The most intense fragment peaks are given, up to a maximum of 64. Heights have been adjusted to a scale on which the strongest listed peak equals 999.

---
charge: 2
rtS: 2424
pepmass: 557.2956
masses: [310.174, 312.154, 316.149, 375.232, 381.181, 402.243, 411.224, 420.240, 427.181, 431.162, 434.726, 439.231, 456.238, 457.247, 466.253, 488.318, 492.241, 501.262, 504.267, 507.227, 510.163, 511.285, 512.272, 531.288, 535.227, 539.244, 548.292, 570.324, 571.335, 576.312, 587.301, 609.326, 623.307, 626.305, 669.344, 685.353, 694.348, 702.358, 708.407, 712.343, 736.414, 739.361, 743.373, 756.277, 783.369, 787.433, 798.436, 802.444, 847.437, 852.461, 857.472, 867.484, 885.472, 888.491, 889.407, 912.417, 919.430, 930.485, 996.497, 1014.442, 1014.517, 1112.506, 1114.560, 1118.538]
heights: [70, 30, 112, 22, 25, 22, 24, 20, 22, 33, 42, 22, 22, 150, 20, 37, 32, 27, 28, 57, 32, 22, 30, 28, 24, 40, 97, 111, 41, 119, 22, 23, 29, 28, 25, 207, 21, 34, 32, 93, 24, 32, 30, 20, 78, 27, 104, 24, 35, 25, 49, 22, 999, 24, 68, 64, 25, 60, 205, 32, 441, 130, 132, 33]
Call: VESLDLFYK
Est. probability: 0.99
Mods: none | Formula: C53H80N10O16 | Intensity explained: 58% | Taxon: Flavobacterium johnsoniae | Observed mass: 1112.577 Da | Stretches of unproven order: Y8-K9
Interpreted peaks: 310.17 is y2; 316.15 is b3; 411.22 is b4-H2O; 434.73 is y7-NH3^2+; 439.23 is y3-H2O; 457.25 is y3; 539.24 is internal DLFY; 548.29 is precursor-H2O^2+; 570.32 is y4; 685.35 is y5; 798.44 is y6; 885.47 is y7; 996.50 is y8-H2O; 1014.52 is y8

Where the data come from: Taxonomy: Flavobacterium johnsoniae. enzyme=trypsin. Measurements were performed with timsTOF Pro as the instrument.